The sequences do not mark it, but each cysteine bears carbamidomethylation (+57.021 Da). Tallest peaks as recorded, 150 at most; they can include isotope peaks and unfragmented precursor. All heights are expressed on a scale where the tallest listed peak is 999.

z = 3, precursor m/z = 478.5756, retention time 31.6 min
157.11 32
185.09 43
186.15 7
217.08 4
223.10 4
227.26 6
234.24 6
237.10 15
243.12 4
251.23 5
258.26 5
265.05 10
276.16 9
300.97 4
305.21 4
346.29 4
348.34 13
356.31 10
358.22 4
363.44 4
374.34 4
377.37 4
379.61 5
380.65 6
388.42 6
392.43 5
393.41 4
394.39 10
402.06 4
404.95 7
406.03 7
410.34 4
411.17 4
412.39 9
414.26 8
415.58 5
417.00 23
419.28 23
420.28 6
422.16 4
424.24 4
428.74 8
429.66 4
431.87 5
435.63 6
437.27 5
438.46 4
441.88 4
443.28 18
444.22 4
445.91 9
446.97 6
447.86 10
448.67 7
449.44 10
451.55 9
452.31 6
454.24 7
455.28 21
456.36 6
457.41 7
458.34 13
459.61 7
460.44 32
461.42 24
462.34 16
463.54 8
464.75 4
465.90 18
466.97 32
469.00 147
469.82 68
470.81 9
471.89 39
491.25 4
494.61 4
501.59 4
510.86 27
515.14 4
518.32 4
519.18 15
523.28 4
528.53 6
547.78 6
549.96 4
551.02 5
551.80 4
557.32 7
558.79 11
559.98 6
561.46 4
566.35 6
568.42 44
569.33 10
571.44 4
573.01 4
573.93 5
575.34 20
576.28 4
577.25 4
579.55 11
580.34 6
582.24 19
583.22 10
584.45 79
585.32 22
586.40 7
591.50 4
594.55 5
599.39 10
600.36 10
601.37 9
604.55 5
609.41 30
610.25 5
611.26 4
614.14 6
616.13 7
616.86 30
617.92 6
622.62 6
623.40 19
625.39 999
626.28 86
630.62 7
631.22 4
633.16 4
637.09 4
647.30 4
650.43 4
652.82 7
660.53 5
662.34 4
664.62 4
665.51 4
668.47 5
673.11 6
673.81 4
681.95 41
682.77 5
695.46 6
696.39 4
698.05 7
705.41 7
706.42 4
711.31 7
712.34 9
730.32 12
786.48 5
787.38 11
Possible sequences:
- ALNDASSKELEEK	99%
Modified residues: none; Formula: C59H100N16O25; Explained intensity: 44%; Cleavages seen: 4 of 12; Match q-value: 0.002
Identified fragments:
- a2, 157.11
- b2, 185.09
- y9++, 510.86
- y10++, 568.42
- y11++, 625.39
- y12++, 681.95

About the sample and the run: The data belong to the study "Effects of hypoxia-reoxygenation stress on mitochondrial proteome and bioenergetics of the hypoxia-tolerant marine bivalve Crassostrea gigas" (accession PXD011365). Sample from Magallana gigas. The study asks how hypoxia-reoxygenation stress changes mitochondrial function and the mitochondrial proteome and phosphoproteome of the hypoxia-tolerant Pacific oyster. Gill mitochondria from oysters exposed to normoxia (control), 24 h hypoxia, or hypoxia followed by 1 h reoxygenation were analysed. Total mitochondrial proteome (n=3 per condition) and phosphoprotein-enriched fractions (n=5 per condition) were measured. The peptides result from digestion with trypsin. These are CID spectra. Fragment masses are of low resolution, good to about 0.5 m/z.